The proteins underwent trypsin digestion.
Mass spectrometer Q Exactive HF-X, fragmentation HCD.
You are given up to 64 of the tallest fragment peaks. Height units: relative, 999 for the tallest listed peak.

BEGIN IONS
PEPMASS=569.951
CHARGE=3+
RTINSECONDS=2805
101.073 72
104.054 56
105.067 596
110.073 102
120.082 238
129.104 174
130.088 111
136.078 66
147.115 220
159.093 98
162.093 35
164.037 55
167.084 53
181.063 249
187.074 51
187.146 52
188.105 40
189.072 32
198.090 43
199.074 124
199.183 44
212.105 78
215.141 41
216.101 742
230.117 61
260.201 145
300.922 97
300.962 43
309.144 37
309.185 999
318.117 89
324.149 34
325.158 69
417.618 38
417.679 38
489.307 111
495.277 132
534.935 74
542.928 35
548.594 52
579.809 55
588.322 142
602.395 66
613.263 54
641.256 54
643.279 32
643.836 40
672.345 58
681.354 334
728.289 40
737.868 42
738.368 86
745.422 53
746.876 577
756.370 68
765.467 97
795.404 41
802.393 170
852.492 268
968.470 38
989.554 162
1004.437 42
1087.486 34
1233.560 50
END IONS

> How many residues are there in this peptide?
It has 14 residues.

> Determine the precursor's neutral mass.
The neutral mass is 1706.831 Da, from (m/z − 1.00728) × 3.

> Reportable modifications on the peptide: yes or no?
No, none to report.

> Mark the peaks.
147.115 y1+; 260.201 y2+; 489.307 y4+; 602.395 y5+; 765.467 y6+; 852.492 y7+; 989.554 y8+; 495.277 y8++; 588.322 y9++; 681.354 y11++; 746.876 y12++; 216.101 b2+; 129.104 y1-H2O+; 130.088 y1-NH3+; 579.809 y9-NH3++; 643.836 y10-H2O++; 672.345 y11-H2O++; 737.868 y12-H2O++; 738.368 y12-NH3++; 802.393 y13-NH3++; 198.090 b2-H2O+; 199.074 b2-NH3+; 188.105 a2+; 187.074 GE internal; 187.146 IT-CO internal; 189.072 MG internal; 212.105 TQ-H2O internal; 215.141 IT internal; 230.117 TQ internal; 318.117 MGE internal; 324.149 WH internal; 101.073 immonium Q; 104.054 immonium M; 110.073 immonium H; 136.078 immonium Y; 159.093 immonium W

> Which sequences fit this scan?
{"SQMGEWHSYITQIK": "confident, 99%"}

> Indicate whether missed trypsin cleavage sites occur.
It has none.